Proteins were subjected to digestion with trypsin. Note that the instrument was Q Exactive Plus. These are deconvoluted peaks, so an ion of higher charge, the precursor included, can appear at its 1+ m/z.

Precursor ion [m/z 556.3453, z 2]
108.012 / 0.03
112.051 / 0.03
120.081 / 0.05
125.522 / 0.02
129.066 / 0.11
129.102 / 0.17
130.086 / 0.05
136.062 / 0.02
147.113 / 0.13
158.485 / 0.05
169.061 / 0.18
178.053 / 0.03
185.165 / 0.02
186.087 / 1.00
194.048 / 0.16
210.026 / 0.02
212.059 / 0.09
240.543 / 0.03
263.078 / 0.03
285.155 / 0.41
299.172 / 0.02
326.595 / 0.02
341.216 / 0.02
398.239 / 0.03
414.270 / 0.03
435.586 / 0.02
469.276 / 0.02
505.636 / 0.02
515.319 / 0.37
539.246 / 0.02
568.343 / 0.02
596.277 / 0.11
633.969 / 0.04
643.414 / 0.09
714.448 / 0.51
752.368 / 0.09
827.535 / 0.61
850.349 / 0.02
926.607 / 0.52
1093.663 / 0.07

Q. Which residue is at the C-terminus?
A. K (lysine).

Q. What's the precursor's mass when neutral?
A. 1110.676 Da = 2 × (m/z − 1.00728).

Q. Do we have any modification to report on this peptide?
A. No modifications to list.

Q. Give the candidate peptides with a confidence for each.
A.
1) GQVLAKPGTIK	confident

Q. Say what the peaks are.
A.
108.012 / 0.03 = n/a
112.051 / 0.03 = n/a
120.081 / 0.05 = n/a
125.522 / 0.02 = n/a
129.066 / 0.11 = n/a
129.102 / 0.17 = y1-H2O
130.086 / 0.05 = y1-NH3
136.062 / 0.02 = n/a
147.113 / 0.13 = y1
158.485 / 0.05 = n/a
169.061 / 0.18 = b2-NH3
178.053 / 0.03 = n/a
185.165 / 0.02 = n/a
186.087 / 1.00 = b2
194.048 / 0.16 = n/a
210.026 / 0.02 = n/a
212.059 / 0.09 = n/a
240.543 / 0.03 = n/a
263.078 / 0.03 = n/a
285.155 / 0.41 = b3
299.172 / 0.02 = n/a
326.595 / 0.02 = n/a
341.216 / 0.02 = int(QVL)
398.239 / 0.03 = b4
414.270 / 0.03 = y8^2+
435.586 / 0.02 = n/a
469.276 / 0.02 = b5
505.636 / 0.02 = n/a
515.319 / 0.37 = y5
539.246 / 0.02 = n/a
568.343 / 0.02 = n/a
596.277 / 0.11 = n/a
633.969 / 0.04 = n/a
643.414 / 0.09 = y6
714.448 / 0.51 = y7
752.368 / 0.09 = n/a
827.535 / 0.61 = y8
850.349 / 0.02 = n/a
926.607 / 0.52 = y9
1093.663 / 0.07 = n/a

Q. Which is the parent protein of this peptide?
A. Elongation factor Tu (tufA, P0A6N3), residues 290 to 300.

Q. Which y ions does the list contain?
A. y1, y5, y6, y7, y8 and y9.